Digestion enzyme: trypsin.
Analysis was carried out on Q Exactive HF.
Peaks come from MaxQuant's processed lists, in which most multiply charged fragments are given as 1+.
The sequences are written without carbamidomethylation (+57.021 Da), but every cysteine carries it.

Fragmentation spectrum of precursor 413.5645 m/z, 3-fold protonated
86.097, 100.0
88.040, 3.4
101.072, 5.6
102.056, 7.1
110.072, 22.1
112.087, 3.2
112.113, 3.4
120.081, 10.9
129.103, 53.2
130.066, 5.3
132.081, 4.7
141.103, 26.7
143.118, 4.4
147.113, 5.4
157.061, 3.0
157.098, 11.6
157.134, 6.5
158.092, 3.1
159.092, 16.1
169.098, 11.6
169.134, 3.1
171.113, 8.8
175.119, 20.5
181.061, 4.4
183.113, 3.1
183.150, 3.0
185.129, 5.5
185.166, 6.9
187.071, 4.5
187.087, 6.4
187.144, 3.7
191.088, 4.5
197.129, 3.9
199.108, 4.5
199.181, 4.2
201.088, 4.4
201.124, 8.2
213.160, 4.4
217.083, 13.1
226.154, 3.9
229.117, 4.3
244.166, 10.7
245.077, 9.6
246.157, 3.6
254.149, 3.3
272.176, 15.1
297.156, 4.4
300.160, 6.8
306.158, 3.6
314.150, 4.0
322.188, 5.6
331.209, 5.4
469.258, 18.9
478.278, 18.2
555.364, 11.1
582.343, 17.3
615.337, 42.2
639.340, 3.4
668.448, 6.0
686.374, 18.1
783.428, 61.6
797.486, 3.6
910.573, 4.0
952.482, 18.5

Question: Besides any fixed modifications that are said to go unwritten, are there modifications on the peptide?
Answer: No, none to report.

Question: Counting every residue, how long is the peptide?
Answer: Residues: 11.

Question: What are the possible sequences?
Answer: GVLWPAHFVGR - confident

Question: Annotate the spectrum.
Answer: 86.097 (Imm-L/I), 110.072 (Imm-H), 112.087 (Imm-R-17), 120.081 (Imm-F), 129.103 (a2), 141.103 (int PA-28), 157.098 (b2), 158.092 (y1-17), 159.092 (Imm-W), 169.098 (int PA), 175.119 (y1), 185.166 (int VL-28), 213.160 (int VL), 306.158 (int PAH), 331.209 (y3), 478.278 (y4), 615.337 (y5), 686.374 (y6), 783.428 (y7), 952.482 (y8-17)